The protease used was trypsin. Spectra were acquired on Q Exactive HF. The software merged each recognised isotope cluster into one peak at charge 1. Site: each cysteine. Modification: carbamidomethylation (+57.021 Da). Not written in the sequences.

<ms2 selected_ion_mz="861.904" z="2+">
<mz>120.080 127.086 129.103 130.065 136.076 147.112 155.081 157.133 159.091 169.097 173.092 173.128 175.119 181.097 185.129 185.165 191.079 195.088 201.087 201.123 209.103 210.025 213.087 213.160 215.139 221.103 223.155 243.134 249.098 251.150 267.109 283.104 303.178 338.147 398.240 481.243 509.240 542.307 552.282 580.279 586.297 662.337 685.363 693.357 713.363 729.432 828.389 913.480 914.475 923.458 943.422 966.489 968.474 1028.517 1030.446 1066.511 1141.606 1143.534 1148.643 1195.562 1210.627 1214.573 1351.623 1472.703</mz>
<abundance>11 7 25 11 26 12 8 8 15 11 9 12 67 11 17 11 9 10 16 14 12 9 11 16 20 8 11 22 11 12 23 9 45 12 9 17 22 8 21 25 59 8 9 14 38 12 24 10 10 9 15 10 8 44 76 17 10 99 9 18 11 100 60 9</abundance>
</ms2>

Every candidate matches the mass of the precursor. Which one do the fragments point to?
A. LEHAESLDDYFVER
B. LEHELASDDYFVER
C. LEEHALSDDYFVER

C, i.e. LEEHALSDDYFVER.

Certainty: confident, 99%
Peaks accounted for:
120.080	imm. F
136.076	imm. Y
157.133	int(AL-CO)
173.128	int(LS-CO)
175.119	y1
185.129	int(AL)
201.123	int(LS)
209.103	int(HA)
215.139	a2
243.134	b2
249.098	int(EH-H2O)
267.109	int(EH)
338.147	int(EHA)
481.243	a4
509.240	b4
552.282	a5
580.279	b5
693.357	b6
713.363	y5
828.389	y6
943.422	y7
1030.446	y8
1143.534	y9
1214.573	y10
1351.623	y11